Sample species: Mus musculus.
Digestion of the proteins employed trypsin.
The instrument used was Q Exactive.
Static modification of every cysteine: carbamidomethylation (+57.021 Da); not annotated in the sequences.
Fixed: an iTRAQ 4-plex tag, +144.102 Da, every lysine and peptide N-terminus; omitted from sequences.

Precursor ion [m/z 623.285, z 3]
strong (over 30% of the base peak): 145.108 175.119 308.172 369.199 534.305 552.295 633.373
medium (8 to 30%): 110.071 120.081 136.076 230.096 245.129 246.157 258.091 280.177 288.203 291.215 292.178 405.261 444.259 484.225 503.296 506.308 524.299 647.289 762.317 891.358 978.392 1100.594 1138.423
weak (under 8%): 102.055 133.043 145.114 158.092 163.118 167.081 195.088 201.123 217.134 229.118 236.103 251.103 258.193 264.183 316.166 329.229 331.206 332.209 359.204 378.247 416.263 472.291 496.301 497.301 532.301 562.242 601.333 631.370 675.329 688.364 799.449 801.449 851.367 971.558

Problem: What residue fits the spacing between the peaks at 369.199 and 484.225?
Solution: gap=115.026; residue=aspartate (D); residue mass=115.027

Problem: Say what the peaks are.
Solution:
175.119	y1
369.199	y3
484.225	y4
647.289	y5
762.317	y6
891.358	y7
978.392	y8
1138.423	y9
292.178	b1
405.261	b2
534.305	b3
633.373	b4
158.092	y1-NH3
264.183	a1
506.308	a3
195.088	int GH
201.123	int EV-CO
229.118	int EV
230.096	int PC-CO
258.091	int PC
102.055	immonium E
110.071	immonium H
120.081	immonium F
133.043	immonium C(cam)
136.076	immonium Y
145.108	tag ion

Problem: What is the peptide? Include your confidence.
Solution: FIEVPCSEDYDGHR
ID confidence: 99%

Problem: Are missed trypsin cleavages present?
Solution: No missed sites.

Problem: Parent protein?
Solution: 2-oxoglutarate and iron-dependent oxygenase domain-containing protein 3 (Ogfod3, Q9D136), residues 81 to 94.

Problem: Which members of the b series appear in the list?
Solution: b1, b2, b3 and b4.

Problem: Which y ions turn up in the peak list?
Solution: y1, y3, y4, y5, y6, y7, y8 and y9.